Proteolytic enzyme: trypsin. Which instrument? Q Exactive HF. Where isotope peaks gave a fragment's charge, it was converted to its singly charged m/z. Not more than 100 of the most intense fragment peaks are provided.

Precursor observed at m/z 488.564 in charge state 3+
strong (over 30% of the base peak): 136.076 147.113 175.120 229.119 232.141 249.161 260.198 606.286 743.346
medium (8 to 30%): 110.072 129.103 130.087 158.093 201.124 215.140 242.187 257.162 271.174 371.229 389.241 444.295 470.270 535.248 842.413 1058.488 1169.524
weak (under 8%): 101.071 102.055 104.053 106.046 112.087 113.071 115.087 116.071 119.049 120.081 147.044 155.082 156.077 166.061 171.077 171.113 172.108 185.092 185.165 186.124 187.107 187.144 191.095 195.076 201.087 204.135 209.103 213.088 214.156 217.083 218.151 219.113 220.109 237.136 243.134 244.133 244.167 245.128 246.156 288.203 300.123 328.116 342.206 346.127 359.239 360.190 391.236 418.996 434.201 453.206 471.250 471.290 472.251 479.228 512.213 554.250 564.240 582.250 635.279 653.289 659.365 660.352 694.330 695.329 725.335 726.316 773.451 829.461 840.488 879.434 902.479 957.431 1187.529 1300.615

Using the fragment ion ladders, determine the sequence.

Since the precursor at m/z 488.564 has charge 3+, its neutral mass is 1462.670 Da.

y series, read from the C-terminus, beginning at water plus a proton (19.018):
y1 175.120: +156.102 = R
y2 232.141: +57.021 = G
y4 434.201: +202.060 = possibly A + M, or D + S
y5 535.248: +101.047 = T
y6 606.286: +71.038 = A
y7 743.346: +137.060 = H
y8 842.413: +99.067 = V
y10 1058.488: +216.075 = possibly D + T, or E + S
y11 1187.529: +129.041 = E
y12 1300.615: +113.086 = L/I
From the last y ion up to MH+: 163.06 = Y

Partial sequence: YLE<216.075>VHAT<202.060>GR. Mass does not tell L from I, so L stands for either.

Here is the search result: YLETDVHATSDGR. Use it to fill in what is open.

The gap of 216.075 is TD, calculated 216.075.
The gap of 202.060 is SD, calculated 202.059.
Whole peptide: calculated 1462.669 Da, measured 1462.670.

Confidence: 99%
Fragment assignments: 102.055 imm. E | 110.072 imm. H | 112.087 imm. R-17 | 136.076 imm. Y | 158.093 y1-17 | 175.120 y1 | 209.103 int. HA | 215.140 int. LE-28 | 217.083 int. TD | 232.141 y2 | 237.136 int. VH | 243.134 int. LE | 249.161 a2 | 328.116 int. ETD-18 | 346.127 int. ETD | 434.201 y4 | 479.228 y9(2+) | 535.248 y5 | 606.286 y6 | 725.335 y7-18 | 726.316 y7-17 | 743.346 y7 | 842.413 y8 | 1058.488 y10 | 1169.524 y11-18 | 1187.529 y11 | 1300.615 y12